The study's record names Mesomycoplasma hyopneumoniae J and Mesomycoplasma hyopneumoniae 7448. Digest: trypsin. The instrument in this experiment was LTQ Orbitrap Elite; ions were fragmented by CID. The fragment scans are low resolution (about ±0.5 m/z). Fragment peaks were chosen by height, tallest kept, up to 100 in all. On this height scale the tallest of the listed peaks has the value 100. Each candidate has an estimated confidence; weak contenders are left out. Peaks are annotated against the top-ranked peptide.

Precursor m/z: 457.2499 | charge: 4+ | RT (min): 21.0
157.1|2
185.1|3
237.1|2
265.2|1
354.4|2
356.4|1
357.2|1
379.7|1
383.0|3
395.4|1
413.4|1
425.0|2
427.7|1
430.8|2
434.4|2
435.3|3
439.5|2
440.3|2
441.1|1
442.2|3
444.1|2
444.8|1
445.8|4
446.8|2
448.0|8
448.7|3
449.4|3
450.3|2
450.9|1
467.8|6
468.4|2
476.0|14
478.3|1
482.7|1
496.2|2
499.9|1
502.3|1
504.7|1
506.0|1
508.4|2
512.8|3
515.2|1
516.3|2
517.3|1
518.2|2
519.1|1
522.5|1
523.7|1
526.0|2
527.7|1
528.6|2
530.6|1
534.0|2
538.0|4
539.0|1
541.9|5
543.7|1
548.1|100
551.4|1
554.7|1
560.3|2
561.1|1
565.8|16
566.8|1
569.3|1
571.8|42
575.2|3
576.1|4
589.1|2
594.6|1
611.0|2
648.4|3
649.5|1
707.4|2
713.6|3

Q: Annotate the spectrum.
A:
185.1: b2
467.8: y8(2+)
476.0: y12(3+)
496.2: b9(2+)
548.1: y14(3+) or b5
565.8: y15-18(3+)
571.8: y15(3+)
713.6: y12(2+)

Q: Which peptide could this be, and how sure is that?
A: LASEFKSEVKIFNGEK
Chance of being right: 0.98
Lower-ranked matches: -

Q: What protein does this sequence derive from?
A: Phosphocarrier protein HPr (ptsH, Q4A976, Mesomycoplasma hyopneumoniae), residues 25 to 40.

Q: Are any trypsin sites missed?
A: The missed-cleavage count is 2, with no cut after K6 and K10.

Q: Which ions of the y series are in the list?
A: y8, y12 and y15.

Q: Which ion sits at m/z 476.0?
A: The peak at m/z 476.0 is y12(3+): the last 12 residues (FKSEVKIFNGEK), charge 3+.